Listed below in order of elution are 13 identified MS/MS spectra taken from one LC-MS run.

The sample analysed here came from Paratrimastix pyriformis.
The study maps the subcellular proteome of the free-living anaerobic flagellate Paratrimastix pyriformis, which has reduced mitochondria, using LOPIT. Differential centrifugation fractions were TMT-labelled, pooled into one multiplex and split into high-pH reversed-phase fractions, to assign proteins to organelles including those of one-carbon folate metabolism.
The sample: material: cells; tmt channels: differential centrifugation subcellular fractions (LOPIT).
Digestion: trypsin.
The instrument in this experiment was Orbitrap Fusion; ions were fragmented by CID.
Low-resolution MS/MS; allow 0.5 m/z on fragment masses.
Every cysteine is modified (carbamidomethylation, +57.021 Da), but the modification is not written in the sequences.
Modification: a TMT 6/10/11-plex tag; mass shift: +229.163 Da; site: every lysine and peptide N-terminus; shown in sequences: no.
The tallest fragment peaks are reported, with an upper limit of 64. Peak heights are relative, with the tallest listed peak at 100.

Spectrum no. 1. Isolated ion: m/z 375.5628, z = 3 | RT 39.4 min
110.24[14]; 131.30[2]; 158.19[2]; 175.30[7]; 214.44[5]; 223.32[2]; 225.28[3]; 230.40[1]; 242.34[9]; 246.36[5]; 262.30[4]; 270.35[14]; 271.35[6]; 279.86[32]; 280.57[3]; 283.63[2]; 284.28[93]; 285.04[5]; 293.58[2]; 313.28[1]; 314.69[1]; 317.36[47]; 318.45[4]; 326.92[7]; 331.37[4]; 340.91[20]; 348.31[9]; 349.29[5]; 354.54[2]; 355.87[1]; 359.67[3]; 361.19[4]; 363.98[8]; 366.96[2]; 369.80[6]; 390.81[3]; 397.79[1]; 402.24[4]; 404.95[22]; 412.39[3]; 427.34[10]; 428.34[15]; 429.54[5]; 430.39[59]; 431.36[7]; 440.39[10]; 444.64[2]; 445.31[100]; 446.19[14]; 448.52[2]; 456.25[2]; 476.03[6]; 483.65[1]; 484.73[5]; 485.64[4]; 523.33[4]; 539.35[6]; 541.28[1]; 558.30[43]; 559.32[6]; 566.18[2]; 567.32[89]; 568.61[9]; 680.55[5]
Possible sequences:
1) TVHIQAAR (confident, 99%)
Peak assignments: 110.24 imm H, 175.30 y1, 223.32 y4^2+, 246.36 y2, 279.86 y5^2+, 284.28 b3^2+, 317.36 y3, 331.37 b1, 340.91 b4^2+, 348.31 y6^2+, 404.95 b5^2+, 412.39 b2-H2O, 428.34 y4-NH3, 430.39 b2, 431.36 b2 M+1, 440.39 b6^2+, 445.31 y4, 446.19 y4 M+1, 476.03 b7^2+, 539.35 a3, 558.30 y5, 559.32 y5 M+1, 567.32 b3, 680.55 b4

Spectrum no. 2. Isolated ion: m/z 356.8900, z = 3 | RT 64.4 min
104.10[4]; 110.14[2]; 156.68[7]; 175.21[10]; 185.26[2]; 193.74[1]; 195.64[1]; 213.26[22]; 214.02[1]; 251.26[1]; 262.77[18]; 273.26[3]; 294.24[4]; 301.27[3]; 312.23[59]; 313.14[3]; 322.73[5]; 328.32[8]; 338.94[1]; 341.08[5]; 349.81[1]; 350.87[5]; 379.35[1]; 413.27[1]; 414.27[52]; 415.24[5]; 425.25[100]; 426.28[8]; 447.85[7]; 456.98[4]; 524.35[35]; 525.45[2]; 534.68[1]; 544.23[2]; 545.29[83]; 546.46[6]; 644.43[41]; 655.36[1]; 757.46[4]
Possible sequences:
1) AIMVLHR (confident, 99%)
Peak assignments: 104.10 imm M, 110.14 imm H, 156.68 y2^2+, 175.21 y1, 213.26 y3^2+, 262.77 y4^2+, 273.26 a1, 294.24 y2-H2O, 301.27 b1, 312.23 y2, 322.73 b4^2+, 328.32 y5^2+, 350.87 precursor-H2O^3+, 414.27 b2, 415.24 b2 M+1, 425.25 y3, 426.28 y3 M+1, 447.85 b6^2+, 524.35 y4, 525.45 y4 M+1, 545.29 b3, 546.46 b3 M+1, 644.43 b4, 655.36 y5, 757.46 b5

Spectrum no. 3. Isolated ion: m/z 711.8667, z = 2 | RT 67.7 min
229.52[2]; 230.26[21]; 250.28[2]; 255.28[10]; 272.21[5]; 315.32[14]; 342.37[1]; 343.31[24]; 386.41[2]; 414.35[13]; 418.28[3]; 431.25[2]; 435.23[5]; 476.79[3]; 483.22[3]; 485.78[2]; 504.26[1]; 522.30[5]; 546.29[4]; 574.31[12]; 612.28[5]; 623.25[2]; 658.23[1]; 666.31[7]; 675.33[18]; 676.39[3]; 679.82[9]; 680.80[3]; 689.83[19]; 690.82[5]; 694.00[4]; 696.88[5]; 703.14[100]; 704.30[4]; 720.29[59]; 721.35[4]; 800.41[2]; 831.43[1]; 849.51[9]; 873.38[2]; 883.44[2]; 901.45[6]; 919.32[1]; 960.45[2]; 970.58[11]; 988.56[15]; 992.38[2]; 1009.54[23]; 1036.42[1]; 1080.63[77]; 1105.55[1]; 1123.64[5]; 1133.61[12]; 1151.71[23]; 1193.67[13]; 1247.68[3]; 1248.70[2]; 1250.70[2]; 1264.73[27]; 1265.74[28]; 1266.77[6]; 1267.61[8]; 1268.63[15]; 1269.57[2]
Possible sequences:
1) IACEPTSYPR (confident, 99%)
Peak assignments: 255.28 y2-NH3, 272.21 y2, 315.32 a1, 343.31 b1, 414.35 b2, 418.28 y3-NH3, 435.23 y3, 522.30 y4, 546.29 a3, 574.31 b3, 675.33 a4, 703.14 precursor-H2O^2+, 720.29 y6, 721.35 y6 M+1, 849.51 y7, 883.44 b6-H2O, 901.45 b6, 970.58 b7-H2O, 988.56 b7, 1009.54 y8, 1080.63 y9, 1123.64 a8, 1133.61 b8-H2O, 1151.71 b8

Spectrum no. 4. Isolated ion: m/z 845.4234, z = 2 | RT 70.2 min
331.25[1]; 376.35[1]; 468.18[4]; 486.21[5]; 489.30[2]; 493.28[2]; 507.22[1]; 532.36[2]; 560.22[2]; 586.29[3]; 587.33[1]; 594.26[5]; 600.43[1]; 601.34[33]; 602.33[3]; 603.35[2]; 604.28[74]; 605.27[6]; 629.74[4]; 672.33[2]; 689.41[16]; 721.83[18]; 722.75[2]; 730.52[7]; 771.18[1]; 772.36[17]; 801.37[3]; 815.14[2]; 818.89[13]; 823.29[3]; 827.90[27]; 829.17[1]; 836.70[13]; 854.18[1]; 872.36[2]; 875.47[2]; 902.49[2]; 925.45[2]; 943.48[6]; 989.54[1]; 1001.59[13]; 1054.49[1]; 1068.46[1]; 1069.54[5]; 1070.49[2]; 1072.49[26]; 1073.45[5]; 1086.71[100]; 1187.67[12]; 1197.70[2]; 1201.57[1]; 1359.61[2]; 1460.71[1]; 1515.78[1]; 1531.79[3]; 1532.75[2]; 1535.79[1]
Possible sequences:
1) TGTDPNGEPVFGNR (confident, 99%)
Peak assignments: 489.30 b3, 586.29 b4-H2O, 587.33 b4-H2O M+1, 601.34 y11^2+, 604.28 b4, 605.27 b4 M+1, 689.41 y6, 801.37 y7-NH3, 836.70 precursor-H2O^2+, 872.36 b7, 1001.59 b8, 1069.54 y10-NH3, 1070.49 y10-NH3 M+1, 1086.71 y10, 1197.70 b10, 1515.78 b13

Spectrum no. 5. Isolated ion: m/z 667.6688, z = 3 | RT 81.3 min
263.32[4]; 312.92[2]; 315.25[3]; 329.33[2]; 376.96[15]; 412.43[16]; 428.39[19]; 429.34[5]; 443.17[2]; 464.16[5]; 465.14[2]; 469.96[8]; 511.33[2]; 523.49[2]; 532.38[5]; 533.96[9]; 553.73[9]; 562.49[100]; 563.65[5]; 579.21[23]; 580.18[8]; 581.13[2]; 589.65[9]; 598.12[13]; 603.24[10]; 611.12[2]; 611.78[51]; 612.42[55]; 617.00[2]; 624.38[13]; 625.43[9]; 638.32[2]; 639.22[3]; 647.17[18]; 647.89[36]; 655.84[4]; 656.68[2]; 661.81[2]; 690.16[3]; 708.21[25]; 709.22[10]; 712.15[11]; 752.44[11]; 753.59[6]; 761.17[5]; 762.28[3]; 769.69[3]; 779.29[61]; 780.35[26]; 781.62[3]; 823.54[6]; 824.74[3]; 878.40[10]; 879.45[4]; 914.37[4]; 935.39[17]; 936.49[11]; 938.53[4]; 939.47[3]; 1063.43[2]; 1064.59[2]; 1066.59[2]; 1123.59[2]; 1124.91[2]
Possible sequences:
1) VVPVQADQGVAEDCER (confident, 99%)
Peak assignments: 329.33 b1, 376.96 b5^2+, 412.43 b6^2+, 428.39 b2, 429.34 b2 M+1, 464.16 y3, 465.14 y3 M+1, 469.96 b7^2+, 532.38 y9^2+, 533.96 b8^2+, 562.49 b9^2+, 579.21 y4, 580.18 y4 M+1, 589.65 y10^2+, 611.78 b10^2+, 624.38 b4, 647.17 b11^2+, 690.16 y5-H2O, 708.21 y5, 709.22 y5 M+1, 712.15 b12^2+, 752.44 b5, 753.59 b5 M+1, 779.29 y6, 780.35 y6 M+1, 823.54 b6, 878.40 y7, 879.45 y7 M+1, 935.39 y8, 936.49 y8 M+1, 938.53 b7, 939.47 b7 M+1, 1063.43 y9, 1066.59 b8, 1123.59 b9

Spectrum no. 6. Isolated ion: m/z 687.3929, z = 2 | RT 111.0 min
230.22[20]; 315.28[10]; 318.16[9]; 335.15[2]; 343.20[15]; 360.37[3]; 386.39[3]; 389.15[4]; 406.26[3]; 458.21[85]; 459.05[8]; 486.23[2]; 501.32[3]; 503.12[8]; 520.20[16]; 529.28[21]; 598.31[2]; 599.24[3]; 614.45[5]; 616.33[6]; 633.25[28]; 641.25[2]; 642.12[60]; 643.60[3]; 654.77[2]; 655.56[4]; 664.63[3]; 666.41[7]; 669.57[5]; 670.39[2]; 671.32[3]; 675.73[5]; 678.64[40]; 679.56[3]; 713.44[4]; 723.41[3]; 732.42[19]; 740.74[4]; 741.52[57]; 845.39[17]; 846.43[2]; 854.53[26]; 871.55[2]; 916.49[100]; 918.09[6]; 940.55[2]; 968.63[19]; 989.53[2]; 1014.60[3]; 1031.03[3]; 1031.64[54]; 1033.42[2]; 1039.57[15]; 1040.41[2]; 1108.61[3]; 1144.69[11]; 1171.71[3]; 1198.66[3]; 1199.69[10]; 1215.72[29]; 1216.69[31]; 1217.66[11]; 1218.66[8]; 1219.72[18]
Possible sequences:
1) IDALVLNACR (confident, 99%)
Peak assignments: 315.28 a1, 318.16 y2-NH3, 335.15 y2, 343.20 b1, 389.15 y3-NH3, 406.26 y3, 458.21 b2, 459.05 b2 M+1, 501.32 a3, 503.12 y4-NH3, 520.20 y4, 529.28 b3, 614.45 a4, 616.33 y5-NH3, 633.25 y5, 642.12 b4, 678.64 precursor-H2O^2+, 713.44 a5, 723.41 b5-H2O, 732.42 y6, 741.52 b5, 845.39 y7, 846.43 y7 M+1, 854.53 b6, 916.49 y8, 940.55 a7, 968.63 b7, 1014.60 y9-NH3, 1031.64 y9, 1039.57 b8, 1040.41 b8 M+1, 1171.71 a9, 1199.69 b9

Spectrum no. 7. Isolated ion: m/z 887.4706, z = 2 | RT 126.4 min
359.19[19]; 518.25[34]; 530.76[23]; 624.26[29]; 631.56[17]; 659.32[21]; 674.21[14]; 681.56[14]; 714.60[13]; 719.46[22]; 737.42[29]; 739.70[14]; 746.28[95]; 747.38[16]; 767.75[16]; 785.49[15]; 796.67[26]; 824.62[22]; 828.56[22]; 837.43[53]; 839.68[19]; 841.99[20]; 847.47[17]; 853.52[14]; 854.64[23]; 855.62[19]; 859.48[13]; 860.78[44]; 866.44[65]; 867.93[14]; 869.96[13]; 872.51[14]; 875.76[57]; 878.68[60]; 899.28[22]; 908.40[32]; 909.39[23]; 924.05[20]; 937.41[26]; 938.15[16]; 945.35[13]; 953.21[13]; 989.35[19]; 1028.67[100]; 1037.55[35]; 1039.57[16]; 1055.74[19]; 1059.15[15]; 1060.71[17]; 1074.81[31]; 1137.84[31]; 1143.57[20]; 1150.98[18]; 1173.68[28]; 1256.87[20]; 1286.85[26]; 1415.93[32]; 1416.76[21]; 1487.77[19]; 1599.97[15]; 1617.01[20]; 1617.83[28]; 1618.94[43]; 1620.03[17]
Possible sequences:
1) GACIDENALIEALR (confident, 99%)
Peak assignments: 359.19 y3, 518.25 b3, 631.56 b4, 714.60 y6, 746.28 b5, 747.38 b5 M+1, 785.49 y7, 847.47 a6, 875.76 b6, 878.68 precursor-H2O^2+, 989.35 b7, 1028.67 y9, 1060.71 b8, 1143.57 y10, 1173.68 b9, 1256.87 y11, 1286.85 b10, 1415.93 b11, 1487.77 y13, 1599.97 b13

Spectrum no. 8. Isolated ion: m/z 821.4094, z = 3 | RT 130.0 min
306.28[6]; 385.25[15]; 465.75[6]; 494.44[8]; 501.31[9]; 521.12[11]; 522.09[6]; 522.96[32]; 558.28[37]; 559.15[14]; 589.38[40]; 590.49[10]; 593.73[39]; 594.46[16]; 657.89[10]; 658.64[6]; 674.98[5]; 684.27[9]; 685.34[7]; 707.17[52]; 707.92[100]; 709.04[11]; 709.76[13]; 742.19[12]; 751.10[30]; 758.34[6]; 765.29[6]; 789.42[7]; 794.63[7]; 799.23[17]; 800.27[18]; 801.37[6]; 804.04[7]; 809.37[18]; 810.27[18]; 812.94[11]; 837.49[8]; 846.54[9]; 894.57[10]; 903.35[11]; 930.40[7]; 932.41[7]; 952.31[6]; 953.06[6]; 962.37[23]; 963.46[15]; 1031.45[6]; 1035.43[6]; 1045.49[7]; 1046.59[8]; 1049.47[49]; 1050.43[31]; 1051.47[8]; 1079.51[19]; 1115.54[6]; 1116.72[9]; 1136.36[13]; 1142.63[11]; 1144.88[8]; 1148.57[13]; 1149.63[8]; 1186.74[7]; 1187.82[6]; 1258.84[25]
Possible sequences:
1) M(ox)VIPMLGGAAQVSYDYNTMR (fairly confident, 90%)
2) MVIPM(ox)LGGAAQVSYDYNTMR (doubtful, 5%)
Positional isomers that this scan does not fully resolve.
Peak assignments (top candidate): 306.28 y2, 521.12 y4, 522.96 b8^2+, 558.28 b9^2+, 589.38 b3, 590.49 b3 M+1, 593.73 b10^2+, 657.89 b11^2+, 684.27 y5, 707.17 b12^2+, 709.76 y12^2+, 742.19 b13-H2O^2+, 751.10 b13^2+, 789.42 a5, 799.23 y6, 930.40 b6, 962.37 y7, 963.46 y7 M+1, 1031.45 y8-H2O, 1049.47 y8, 1050.43 y8 M+1, 1079.51 b18^2+, 1115.54 b9, 1144.88 b19^2+, 1148.57 y9, 1149.63 y9 M+1, 1186.74 b10, 1187.82 b10 M+1

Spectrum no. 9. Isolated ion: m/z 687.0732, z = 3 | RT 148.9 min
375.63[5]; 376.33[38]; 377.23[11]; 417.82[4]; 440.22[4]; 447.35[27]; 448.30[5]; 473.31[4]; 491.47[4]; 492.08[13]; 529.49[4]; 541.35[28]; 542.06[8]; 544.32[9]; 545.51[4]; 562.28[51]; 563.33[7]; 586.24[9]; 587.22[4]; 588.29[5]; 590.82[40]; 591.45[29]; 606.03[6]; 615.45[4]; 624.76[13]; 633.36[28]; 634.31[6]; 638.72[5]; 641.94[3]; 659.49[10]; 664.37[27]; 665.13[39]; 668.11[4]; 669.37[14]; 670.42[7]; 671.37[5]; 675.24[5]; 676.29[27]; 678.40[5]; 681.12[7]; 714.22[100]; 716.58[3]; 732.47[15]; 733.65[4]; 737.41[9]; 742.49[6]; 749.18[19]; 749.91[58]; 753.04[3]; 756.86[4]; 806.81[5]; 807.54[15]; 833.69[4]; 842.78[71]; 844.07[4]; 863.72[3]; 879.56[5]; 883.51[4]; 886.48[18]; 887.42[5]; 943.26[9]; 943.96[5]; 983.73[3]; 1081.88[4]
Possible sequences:
1) GM(ox)APLPAVVVFVADAK (confident, 98%)
Peak assignments: 376.33 y1, 377.23 y1 M+1, 447.35 y2, 448.30 y2 M+1, 492.08 b8^2+, 541.35 b9^2+, 544.32 y3-H2O, 545.51 y3-H2O M+1, 562.28 y3, 563.33 y3 M+1, 590.82 b10^2+, 624.76 y10^2+, 633.36 y4, 634.31 y4 M+1, 664.37 b11^2+, 714.22 b12^2+, 732.47 y5, 733.65 y5 M+1, 749.91 b13^2+, 842.78 b15^2+, 879.56 y6, 883.51 b7

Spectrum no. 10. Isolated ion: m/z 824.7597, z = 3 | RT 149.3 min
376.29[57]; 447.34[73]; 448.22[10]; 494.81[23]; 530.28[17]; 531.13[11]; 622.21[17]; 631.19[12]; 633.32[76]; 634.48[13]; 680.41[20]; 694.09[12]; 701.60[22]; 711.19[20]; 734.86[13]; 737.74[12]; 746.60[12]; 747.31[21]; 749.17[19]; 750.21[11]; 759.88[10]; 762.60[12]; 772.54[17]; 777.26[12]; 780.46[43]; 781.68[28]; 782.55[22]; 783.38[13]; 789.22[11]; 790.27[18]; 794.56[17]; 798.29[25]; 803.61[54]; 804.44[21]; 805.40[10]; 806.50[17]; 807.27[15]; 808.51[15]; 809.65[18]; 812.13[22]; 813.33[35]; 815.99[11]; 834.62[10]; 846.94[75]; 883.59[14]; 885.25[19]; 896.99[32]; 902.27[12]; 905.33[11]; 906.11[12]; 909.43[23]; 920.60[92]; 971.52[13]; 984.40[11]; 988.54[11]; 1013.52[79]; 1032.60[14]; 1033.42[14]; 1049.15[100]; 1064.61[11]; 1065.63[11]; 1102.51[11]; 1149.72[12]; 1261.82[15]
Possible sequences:
1) QIDEGLFTQCAAEFWAK (confident, 99%)
Peak assignments: 376.29 y1, 447.34 y2, 448.22 y2 M+1, 633.32 y3, 634.48 y3 M+1, 747.31 b11^2+, 780.46 y4, 794.56 y11^2+, 846.94 b13^2+, 909.43 y5, 920.60 b14^2+, 1013.52 b15^2+, 1032.60 b7, 1049.15 b16^2+

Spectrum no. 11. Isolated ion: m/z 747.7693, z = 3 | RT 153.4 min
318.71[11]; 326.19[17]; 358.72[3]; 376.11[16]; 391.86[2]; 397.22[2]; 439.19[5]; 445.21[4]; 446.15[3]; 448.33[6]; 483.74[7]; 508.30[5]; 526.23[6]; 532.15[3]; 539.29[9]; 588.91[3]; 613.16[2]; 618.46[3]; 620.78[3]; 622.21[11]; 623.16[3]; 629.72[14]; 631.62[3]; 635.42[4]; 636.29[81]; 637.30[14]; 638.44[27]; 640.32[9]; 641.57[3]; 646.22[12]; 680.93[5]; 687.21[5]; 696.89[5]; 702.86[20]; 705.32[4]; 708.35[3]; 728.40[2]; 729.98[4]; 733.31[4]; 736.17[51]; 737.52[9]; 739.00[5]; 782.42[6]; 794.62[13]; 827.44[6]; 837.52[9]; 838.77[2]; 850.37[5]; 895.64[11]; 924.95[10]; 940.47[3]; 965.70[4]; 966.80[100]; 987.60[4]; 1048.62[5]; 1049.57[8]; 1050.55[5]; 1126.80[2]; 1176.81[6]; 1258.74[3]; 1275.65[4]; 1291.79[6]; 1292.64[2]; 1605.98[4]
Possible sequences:
1) IGPLGDLAPLDLSNPYK (confident, 99%)
Peak assignments: 318.71 y3^2+, 376.11 y1 or y4^2+, 483.74 b8^2+, 539.29 y2, 588.91 b10^2+, 618.46 y3-H2O, 629.72 y9-H2O^2+ or y9-NH3^2+, 636.29 y3, 637.30 y3 M+1, 638.44 y9^2+, 646.22 b11^2+, 702.86 b12^2+, 737.52 b13-H2O^2+, 782.42 b6, 794.62 b14-H2O^2+, 837.52 y5, 895.64 b7, 924.95 b16-H2O^2+ or b16-NH3^2+, 966.80 b8, 1048.62 y7-NH3, 1176.81 b10, 1275.65 y9, 1291.79 b11, 1292.64 b11 M+1, 1605.98 b14

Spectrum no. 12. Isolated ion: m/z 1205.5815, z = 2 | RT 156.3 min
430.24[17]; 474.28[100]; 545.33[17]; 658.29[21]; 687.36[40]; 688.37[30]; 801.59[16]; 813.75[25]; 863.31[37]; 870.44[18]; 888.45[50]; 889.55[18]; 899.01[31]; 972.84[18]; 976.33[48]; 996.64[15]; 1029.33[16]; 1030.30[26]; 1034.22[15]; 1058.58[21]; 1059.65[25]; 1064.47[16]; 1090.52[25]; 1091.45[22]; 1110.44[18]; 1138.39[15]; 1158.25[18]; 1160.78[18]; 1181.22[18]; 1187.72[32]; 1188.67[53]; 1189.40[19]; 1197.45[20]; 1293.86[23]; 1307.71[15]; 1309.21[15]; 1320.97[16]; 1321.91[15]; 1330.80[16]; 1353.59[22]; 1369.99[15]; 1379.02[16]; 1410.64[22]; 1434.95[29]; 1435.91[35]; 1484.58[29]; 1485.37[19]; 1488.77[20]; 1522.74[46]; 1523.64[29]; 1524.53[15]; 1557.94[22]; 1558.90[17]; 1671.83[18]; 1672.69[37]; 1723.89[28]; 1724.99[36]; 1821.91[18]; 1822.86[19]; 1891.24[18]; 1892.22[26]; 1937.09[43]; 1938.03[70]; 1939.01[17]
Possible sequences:
1) AEQECENDFGISLVDLWR (confident, 99%)
Peak assignments: 430.24 b2, 474.28 y3, 687.36 b4, 801.59 y6, 870.44 y7-H2O, 888.45 y7, 889.55 y7 M+1, 976.33 b6, 1058.58 y9, 1090.52 b7, 1091.45 b7 M+1, 1522.74 b11, 1523.64 b11 M+1, 1723.89 y14, 1724.99 y14 M+1, 1821.91 b14, 1822.86 b14 M+1, 1937.09 b15

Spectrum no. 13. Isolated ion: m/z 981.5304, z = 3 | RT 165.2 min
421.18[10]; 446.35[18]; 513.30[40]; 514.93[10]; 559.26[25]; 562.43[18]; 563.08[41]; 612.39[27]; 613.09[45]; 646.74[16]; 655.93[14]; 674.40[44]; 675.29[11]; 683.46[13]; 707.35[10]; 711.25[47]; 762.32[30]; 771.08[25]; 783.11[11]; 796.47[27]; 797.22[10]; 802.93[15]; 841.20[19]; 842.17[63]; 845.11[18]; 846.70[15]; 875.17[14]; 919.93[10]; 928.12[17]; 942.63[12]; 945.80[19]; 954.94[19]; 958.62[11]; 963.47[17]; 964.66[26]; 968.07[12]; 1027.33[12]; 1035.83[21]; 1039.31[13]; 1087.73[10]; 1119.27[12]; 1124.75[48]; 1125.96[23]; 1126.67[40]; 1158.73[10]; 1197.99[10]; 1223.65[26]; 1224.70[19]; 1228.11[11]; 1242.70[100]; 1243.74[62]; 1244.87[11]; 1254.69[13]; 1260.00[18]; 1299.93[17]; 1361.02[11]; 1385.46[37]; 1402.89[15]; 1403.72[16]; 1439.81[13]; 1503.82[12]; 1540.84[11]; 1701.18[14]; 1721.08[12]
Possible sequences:
1) GVPDGSVLAVVSETCPGLTSIDLTGIR (fairly confident, 90%)
Peak assignments: 446.35 y4, 513.30 b9^2+, 559.26 y5, 563.08 b10^2+, 674.40 y6, 675.29 y6 M+1, 711.25 b13-H2O^2+, 771.08 b14^2+, 842.17 b15-H2O^2+, 928.12 b17^2+, 1124.75 b10, 1223.65 b11, 1224.70 b11 M+1, 1242.70 y12, 1243.74 y12 M+1, 1299.93 b24^2+, 1402.89 y13, 1403.72 y13 M+1, 1439.81 b13, 1503.82 y14, 1540.84 b14